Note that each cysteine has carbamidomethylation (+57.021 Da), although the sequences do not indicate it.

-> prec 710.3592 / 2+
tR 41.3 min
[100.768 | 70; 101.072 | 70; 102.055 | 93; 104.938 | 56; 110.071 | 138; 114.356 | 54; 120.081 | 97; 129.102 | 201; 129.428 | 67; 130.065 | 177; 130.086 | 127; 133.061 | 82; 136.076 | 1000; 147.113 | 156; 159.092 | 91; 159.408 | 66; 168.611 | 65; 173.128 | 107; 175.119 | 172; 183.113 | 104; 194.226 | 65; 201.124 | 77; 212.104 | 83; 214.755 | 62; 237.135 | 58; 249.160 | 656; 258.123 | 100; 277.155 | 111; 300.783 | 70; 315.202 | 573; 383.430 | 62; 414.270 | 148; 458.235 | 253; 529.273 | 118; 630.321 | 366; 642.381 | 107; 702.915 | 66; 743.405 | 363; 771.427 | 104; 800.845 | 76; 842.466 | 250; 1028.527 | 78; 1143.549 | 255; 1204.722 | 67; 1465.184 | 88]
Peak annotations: 147.113 = y1; 315.202 = y3; 414.270 = y4; 642.381 = y6; 771.427 = y7; 842.466 = y8; 1028.527 = y10; 1143.549 = y11; 277.155 = b2; 129.102 = y1-H2O; 130.086 = y1-NH3; 201.124 = y2-NH3; 249.160 = a2; 102.055 = Imm-E; 136.076 = Imm-Y
First choice: YLDDAAELDVPAK
Posterior probability: 90%
Next best: none in contention
Mods: none
Chemical formula: C63H98N14O23
Monoisotopic mass: 1418.6929 Da
Share of listed intensity explained: 54%
Neutral mass: 1418.704 Da
Order not shown by the fragments: Y1-L2, D4-A5, L8-D9, P11-A12

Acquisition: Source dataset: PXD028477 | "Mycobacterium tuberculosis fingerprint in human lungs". The study's record names Homo sapiens and Mycobacterium tuberculosis H37Rv. Sample conditions: material: exhaled breath condensate; extract: total protein, trypsin digest. Digestion was done with trypsin. Spectra from Q Exactive HF-X.